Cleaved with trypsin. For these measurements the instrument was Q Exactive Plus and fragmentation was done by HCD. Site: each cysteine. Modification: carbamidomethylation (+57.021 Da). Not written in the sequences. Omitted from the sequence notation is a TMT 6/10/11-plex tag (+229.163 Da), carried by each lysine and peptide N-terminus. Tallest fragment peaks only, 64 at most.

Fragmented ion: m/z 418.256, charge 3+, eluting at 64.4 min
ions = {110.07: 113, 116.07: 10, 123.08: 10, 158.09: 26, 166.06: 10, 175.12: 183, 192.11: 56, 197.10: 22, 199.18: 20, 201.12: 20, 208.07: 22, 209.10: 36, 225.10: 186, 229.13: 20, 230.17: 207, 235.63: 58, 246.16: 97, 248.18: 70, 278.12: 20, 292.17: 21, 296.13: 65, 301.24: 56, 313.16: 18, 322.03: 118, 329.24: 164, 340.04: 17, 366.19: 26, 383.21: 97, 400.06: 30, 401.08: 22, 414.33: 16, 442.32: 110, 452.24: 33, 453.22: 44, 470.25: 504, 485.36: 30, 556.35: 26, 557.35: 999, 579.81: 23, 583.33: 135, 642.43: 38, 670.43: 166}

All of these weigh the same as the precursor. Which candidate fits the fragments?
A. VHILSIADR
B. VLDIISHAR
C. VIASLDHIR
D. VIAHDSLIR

B, namely VLDIISHAR. Matched b and y fragment ions: 2 for A, 12 for B, 3 for C and 3 for D.

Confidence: confident
Peak identities:
| m/z | ion |
|---|---|
| 175.12 | y1+ |
| 246.16 | y2+ |
| 383.21 | y3+ |
| 192.11 | y3++ |
| 470.25 | y4+ |
| 235.63 | y4++ |
| 583.33 | y5+ |
| 292.17 | y5++ |
| 329.24 | b1+ |
| 442.32 | b2+ |
| 557.35 | b3+ |
| 670.43 | b4+ |
| 158.09 | y1-NH3+ |
| 229.13 | y2-NH3+ |
| 366.19 | y3-NH3+ |
| 452.24 | y4-H2O+ |
| 453.22 | y4-NH3+ |
| 301.24 | a1+ |
| 414.33 | a2+ |
| 642.43 | a4+ |
| 197.10 | int. SH-CO |
| 201.12 | int. IS |
| 209.10 | int. HA |
| 225.10 | int. SH |
| 278.12 | int. SHA-H2O |
| 296.13 | int. SHA |
| 110.07 | imm H |
| 230.17 | tag ion |